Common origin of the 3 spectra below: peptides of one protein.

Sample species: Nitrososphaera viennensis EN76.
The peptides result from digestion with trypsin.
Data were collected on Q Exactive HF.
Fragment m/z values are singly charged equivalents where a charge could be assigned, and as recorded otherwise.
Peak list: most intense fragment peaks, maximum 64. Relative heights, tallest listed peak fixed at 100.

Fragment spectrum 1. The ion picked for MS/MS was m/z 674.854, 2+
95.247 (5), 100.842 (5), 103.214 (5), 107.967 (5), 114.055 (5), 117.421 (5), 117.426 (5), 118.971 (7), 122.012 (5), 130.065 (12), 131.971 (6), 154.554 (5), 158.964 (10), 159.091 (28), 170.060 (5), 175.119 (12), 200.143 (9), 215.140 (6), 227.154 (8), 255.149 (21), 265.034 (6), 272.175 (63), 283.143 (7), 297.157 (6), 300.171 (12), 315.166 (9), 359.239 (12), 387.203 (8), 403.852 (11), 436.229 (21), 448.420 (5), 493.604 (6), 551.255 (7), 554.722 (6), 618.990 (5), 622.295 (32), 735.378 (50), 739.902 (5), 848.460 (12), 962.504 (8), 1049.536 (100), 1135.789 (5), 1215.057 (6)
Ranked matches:
1. WLSNIIADFNR (confident)
Labelled peaks:
175.119	y1
436.229	y3
551.255	y4
622.295	y5
735.378	y6
848.460	y7
962.504	y8
1049.536	y9
300.171	b2
387.203	b3
272.175	a2
297.157	int(LSN-H2O)
315.166	int(LSN)
159.091	imm(W)

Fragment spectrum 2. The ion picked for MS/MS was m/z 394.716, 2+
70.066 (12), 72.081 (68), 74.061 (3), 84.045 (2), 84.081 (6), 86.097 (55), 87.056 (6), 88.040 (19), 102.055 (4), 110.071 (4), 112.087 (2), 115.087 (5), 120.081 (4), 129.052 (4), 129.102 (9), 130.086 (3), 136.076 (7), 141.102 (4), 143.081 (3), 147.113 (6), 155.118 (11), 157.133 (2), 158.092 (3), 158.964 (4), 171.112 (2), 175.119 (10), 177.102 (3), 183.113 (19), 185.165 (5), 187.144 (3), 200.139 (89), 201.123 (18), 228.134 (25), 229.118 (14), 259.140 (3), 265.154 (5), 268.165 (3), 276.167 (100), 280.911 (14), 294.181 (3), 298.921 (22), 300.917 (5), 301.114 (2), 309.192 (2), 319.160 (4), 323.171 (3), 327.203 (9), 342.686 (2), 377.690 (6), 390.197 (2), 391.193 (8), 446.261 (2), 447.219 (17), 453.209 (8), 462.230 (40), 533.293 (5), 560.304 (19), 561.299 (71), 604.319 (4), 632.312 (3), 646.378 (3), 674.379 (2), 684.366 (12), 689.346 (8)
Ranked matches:
1. NLVADTR (confident)
Labelled peaks:
175.119	y1
276.167	y2
391.193	y3
462.230	y4
561.299	y5
674.379	y6
228.134	b2
327.203	b3
158.092	y1-NH3
259.140	y2-NH3
309.192	b3-H2O
87.056	a1
200.139	a2
171.112	int(VA)
72.081	imm(V)
74.061	imm(T)
86.097	imm(L/I)
88.040	imm(D)
112.087	imm(R-NH3)

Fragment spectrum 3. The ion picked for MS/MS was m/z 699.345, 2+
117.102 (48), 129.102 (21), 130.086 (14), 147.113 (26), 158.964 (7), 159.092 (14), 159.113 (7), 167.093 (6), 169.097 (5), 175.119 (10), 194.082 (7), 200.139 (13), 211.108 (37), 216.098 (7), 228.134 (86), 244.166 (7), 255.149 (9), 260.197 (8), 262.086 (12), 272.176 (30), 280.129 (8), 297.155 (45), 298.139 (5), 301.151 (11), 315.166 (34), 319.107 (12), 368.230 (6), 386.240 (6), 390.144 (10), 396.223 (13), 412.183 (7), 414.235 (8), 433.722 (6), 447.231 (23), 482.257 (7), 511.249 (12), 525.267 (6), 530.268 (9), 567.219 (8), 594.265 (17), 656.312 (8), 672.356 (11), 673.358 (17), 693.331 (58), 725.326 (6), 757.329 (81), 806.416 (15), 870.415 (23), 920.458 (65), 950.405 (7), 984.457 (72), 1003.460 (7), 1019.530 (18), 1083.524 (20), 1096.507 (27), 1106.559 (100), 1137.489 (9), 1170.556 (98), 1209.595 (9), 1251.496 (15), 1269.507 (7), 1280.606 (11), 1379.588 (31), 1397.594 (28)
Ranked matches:
1. VQSVNIYM(ox)GNTR (confident)
Labelled peaks:
175.119	y1
447.231	y4
594.265	y5
757.329	y6
870.415	y7
984.457	y8
1083.524	y9
1170.556	y10
228.134	b2
315.166	b3
414.235	b4
530.268	y5-CH4SO
693.331	y6-CH4SO
806.416	y7-CH4SO
920.458	y8-CH4SO
1019.530	y9-CH4SO
1106.559	y10-CH4SO
1280.606	y11-H2O
211.108	b2-NH3
297.155	b3-H2O
298.139	b3-NH3
396.223	b4-H2O
511.249	b5-NH3
200.139	a2
386.240	a4
216.098	int(QS)
301.151	int(SVN)
319.107	int(M(ox)GN)

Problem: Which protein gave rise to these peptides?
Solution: Elongation factor 2 (fusA, A0A060HQK7).

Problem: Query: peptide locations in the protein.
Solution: WLSNIIADFNR (197-207), VQSVNIYMGNTR (368-379), NLVADTR (739-745).

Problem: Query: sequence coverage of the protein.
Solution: Sequence coverage is 4% (30 of 764 residues).